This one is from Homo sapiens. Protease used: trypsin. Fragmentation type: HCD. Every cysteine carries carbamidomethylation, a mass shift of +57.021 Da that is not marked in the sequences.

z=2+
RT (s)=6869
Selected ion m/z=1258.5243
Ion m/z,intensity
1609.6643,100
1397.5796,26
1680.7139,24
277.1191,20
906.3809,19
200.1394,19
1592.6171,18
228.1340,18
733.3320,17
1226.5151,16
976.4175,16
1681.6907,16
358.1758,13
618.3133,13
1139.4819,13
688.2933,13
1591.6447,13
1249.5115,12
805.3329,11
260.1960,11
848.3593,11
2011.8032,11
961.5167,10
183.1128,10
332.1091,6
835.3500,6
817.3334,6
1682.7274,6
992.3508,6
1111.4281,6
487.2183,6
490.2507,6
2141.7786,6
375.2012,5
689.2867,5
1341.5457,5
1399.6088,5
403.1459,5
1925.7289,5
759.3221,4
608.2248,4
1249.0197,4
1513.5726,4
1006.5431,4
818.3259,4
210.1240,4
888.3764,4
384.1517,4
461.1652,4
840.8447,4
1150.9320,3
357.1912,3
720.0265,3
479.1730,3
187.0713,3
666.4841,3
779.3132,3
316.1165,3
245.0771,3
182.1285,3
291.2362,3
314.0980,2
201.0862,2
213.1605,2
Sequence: QVFESDEAPDGNSYQDDQDDLK with an M+1 precursor
Est. probability: 90%
Modified residues: none
Elemental formula: C104H151N27O46
Theoretical neutral mass: 2514.0307 Da
Protein: Dedicator of cytokinesis protein 7 (DOCK7, Q96N67)
Organism: Homo sapiens
Neutral mass: 2515.034 Da (M+1 peak)
Residues whose order the peaks leave open: Q1-V2, S5-E7, P9-D10, G11-N12, L21-K22
Fragment matches:
260.20 → y2 +LK
490.25 → y4 +DD
618.31 → y5 +Q
733.33 → y6 +D
848.36 → y7 +D
976.42 → y8 +Q
1139.48 → y9 +Y
1226.52 → y10 +S
1397.58 → y12 +GN
1609.66 → y14 +PD
805.33 → y14(2+)
1680.71 → y15 +A
840.84 → y15(2+)
2011.80 → y18 +SDE
228.13 → b2 +QV
375.20 → b3 +F
835.35 → b7
906.38 → b8 +A
1591.64 → y14-H2O
1592.62 → y14-NH3
210.12 → b2-H2O
357.19 → b3-H2O
358.18 → b3-NH3
487.22 → b4-NH3
688.29 → b6-H2O
689.29 → b6-NH3
817.33 → b7-H2O
818.33 → b7-NH3
888.38 → b8-H2O
200.14 → a2
1249.02 → precursor-H2O(2+)
1249.51 → precursor-NH3(2+)
201.09 → EA internal
245.08 → DE internal
277.12 → FE internal
314.10 → ESD-H2O internal
332.11 → ESD internal
384.15 → PDGN internal
403.15 → SDEA internal
479.17 → FESD internal